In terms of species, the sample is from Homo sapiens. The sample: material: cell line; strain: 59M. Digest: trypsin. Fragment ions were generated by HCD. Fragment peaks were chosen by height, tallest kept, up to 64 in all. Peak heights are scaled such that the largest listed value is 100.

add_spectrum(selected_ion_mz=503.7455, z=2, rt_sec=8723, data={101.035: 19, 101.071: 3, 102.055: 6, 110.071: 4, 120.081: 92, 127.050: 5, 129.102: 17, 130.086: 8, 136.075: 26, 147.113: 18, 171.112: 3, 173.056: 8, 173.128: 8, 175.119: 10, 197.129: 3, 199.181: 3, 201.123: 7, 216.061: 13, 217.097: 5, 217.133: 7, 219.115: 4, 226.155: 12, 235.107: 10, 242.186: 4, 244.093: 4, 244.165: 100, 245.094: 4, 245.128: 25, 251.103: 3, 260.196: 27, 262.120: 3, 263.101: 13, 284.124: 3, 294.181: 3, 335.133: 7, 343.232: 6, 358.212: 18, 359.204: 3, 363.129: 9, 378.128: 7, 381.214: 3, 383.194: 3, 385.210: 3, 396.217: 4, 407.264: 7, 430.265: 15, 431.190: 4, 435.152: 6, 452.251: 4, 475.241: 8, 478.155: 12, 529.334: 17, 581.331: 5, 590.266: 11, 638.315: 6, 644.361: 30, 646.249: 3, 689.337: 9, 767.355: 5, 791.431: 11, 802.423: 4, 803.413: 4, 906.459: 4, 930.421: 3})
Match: (carb)-GDFDVSVPK [99%]
Modifications: carbamylation on the N-terminus | Backbone bonds with an ion: 8 of 8 | Protein match: Neuroblast differentiation-associated protein AHNAK (AHNAK, Q09666) | Location: 4865-4873
Peak identities: b1 (101.035); F immonium (120.081); y1-H2O (129.102); y1-NH3 (130.086); y1 (147.113); int. VP (197.129); b2 (216.061); y2-H2O (226.155); int. DF-CO (235.107); y2 (244.165); int. DF (263.101); a3 (335.133); y3 (343.232); b3 (363.129); int. DFD (378.128); y7++ (396.217); y4 (430.265); b4 (478.155); y5 (529.334); y6 (644.361); b6-H2O (646.249); y7 (791.431); y8 (906.459)